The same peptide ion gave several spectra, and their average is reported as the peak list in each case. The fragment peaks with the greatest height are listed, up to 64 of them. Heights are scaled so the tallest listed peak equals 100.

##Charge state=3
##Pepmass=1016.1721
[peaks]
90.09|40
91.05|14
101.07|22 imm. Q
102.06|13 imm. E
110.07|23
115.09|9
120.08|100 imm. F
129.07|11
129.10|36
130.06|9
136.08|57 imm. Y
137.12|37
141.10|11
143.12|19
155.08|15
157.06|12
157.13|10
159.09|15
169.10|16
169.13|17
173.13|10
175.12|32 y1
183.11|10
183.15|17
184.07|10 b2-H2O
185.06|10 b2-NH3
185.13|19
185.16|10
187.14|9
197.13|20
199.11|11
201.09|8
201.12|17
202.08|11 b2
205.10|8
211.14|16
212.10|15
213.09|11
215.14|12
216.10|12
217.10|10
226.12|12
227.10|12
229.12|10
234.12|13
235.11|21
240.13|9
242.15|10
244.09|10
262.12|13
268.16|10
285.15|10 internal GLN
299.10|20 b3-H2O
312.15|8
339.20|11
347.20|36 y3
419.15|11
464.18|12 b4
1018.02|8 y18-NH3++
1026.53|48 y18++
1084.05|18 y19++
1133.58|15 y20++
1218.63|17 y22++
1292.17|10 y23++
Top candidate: NSN(+0.98)FFGLVDGLNFAVQYLGKNERDTAR (0.80); or N(+0.98)SNFFGLVDGLNFAVQYLGKNERDTAR (0.10)
Same sequence; the site is what is uncertain.

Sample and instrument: The sample under study is from Escherichia coli. Peptides were fragmented with HCD.